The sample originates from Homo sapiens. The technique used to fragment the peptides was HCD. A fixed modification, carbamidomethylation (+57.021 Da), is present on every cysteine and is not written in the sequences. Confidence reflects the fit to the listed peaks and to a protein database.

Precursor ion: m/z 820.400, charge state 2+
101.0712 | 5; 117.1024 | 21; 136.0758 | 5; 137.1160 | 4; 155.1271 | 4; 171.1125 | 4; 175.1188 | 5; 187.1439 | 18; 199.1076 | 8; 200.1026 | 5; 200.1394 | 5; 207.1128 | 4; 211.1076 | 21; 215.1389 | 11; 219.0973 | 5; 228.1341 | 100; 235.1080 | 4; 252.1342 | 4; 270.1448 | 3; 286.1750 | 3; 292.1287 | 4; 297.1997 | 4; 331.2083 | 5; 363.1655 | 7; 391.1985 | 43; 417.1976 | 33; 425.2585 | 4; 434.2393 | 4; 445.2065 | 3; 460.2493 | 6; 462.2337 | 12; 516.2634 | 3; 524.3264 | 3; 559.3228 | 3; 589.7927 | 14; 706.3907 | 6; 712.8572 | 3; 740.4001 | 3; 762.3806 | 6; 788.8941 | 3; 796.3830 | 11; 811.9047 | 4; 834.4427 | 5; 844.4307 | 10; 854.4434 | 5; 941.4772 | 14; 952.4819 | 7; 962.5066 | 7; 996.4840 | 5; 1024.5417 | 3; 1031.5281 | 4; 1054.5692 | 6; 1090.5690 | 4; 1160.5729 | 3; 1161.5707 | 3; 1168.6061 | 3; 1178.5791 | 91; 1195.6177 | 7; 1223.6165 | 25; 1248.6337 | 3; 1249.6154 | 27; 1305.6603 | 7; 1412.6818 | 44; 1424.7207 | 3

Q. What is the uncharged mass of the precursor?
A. The m/z less the proton mass (1.00728), all multiplied by 2, is 1638.785 Da.

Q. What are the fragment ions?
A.
y2	219.10
y4	417.20
y8	796.38
y9	952.48
y11	1178.58
y11++	589.79
y12	1249.62
y13	1412.68
b2	228.13
b3	391.20
b4	462.23
b7	844.43
b8	941.48
b11	1223.62
y11-H2O	1160.57
b2-NH3	211.11
b4-NH3	445.21
a2	200.14
a4	434.24
a11	1195.62
int PT-CO	171.11
int PT	199.11
int YA-CO	207.11
int YA	235.11
int PGP	252.13
int PTA	270.14
int QY	292.13
int QYA	363.17
imm Q	101.07
imm Y	136.08
y11-H2O M+1	1161.57

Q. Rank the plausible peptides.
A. VQYAPERPGPQPTAE [probable]

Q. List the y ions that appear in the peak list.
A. y2, y4, y8, y9, y11, y12 and y13.

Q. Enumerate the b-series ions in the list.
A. b2, b3, b4, b7, b8 and b11.

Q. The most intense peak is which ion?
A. The signal at m/z 228.1341 corresponds to b2, namely the first 2 residues (VQ), charge 1+.